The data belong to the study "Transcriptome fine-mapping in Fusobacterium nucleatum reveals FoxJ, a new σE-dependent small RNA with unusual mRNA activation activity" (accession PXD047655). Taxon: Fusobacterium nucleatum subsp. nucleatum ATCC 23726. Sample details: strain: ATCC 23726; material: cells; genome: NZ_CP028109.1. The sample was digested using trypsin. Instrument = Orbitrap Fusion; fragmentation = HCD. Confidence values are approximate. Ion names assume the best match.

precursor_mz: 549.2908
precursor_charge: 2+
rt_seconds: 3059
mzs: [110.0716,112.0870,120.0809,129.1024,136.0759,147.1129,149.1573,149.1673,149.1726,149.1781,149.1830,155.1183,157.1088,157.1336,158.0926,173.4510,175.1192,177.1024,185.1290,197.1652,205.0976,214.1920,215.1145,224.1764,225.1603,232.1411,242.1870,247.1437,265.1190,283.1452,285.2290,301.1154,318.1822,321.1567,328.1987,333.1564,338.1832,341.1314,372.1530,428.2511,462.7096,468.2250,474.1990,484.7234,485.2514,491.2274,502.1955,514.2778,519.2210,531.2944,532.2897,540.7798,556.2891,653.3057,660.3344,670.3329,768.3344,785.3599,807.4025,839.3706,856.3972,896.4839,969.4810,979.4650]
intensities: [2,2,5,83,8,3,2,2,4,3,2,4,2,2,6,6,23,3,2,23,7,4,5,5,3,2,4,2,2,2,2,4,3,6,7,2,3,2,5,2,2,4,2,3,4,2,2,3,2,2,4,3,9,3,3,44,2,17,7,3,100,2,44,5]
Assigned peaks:
- y1 +R, 175.1192
- y2 +Y, 338.1832
- y3 +F, 485.2514
- y4 +A, 556.2891
- y5 +N, 670.3329
- y6 +D, 785.3599
- y7 +A, 856.3972
- y8 +I, 969.4810
- b2 +KI, 242.1870
- b4 +AD, 428.2511
- y1-H2O, 157.1088
- y1-NH3, 158.0926
- y2-NH3, 321.1567
- y3-NH3, 468.2250
- y5-NH3, 653.3057
- y6-NH3, 768.3344
- y7-NH3, 839.3706
- b2-H2O, 224.1764
- b2-NH3, 225.1603
- a2, 214.1920
- a3, 285.2290
- p-NH3²⁺, 540.7798
- internal IA-CO, 157.1336
- internal IA, 185.1290
- internal ADN, 301.1154
- internal NAF, 333.1564
- internal ADNA, 372.1530
- imm R-NH3, 112.0870
- imm F, 120.0809
- imm Y, 136.0759
Best match: KIADNAFYR
Confidence in the match: 0.99
Theoretical neutral mass: 1096.5665 Da | Mass error: +0.5 ppm | Matched intensity: 61% | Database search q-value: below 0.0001 | Protein: Leucine-rich repeat domain-containing protein (HMPREF0397_0753, D5RC18) | Position in protein: 51-59 | Neutral mass: 1096.567 Da | Residues whose order the peaks leave open: none